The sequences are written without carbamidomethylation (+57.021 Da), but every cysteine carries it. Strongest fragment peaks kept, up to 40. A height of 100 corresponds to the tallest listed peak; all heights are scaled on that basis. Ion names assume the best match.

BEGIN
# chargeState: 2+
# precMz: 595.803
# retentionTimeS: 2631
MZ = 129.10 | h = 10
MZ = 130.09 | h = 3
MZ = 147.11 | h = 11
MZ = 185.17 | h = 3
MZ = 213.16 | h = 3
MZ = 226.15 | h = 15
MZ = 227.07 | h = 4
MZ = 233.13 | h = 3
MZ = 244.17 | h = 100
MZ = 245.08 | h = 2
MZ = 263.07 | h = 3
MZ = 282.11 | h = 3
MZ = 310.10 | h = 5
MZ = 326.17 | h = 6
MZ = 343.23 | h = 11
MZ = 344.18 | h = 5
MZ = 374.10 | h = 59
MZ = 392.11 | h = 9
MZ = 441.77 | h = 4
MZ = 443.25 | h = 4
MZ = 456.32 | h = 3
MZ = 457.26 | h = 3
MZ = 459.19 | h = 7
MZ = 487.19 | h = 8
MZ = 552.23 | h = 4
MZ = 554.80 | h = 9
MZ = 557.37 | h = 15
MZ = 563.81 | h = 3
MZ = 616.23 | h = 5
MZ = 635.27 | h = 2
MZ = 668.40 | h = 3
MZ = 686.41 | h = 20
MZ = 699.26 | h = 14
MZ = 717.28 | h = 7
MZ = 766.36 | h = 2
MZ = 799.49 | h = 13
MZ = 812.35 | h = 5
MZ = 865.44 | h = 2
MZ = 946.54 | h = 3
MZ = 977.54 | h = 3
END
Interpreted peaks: y1 (147.11) | y2 (244.17) | y3 (343.23) | y4 (456.32) | y5 (557.37) | y6 (686.41) | y7 (799.49) | y8 (946.54) | b2 (245.08) | b3 (392.11) | y1-H2O (129.10) | y1-NH3 (130.09) | y2-H2O (226.15) | y6-H2O (668.40) | b2-H2O (227.07) | b3-H2O (374.10) | b4-H2O (487.19) | b5-H2O (616.23) | b6-H2O (717.28) | int(LV-CO) (185.17) | int(LV) (213.16) | int(DM(+15.99)) (263.07) | int(LET-H2O) (326.17) | int(LET) (344.18) | int(ETLV) (443.25) | int(LETL) (457.26)
Potential peptides:
- EDM(+15.99)LETLVPK - confident, 99%
Mods: oxidation on M3
Formula: C51H87N11O19S
Calculated monoisotopic mass: 1189.5900 Da
Matched intensity: 83%
Protein: G-patch domain and KOW motifs-containing protein (GPKOW, Q92917)
Protein's organism: Homo sapiens
Precursor neutral mass: 1189.591 Da

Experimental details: Sampled organism(s): Homo sapiens. The peptides result from digestion with trypsin. How were the ions fragmented? By HCD.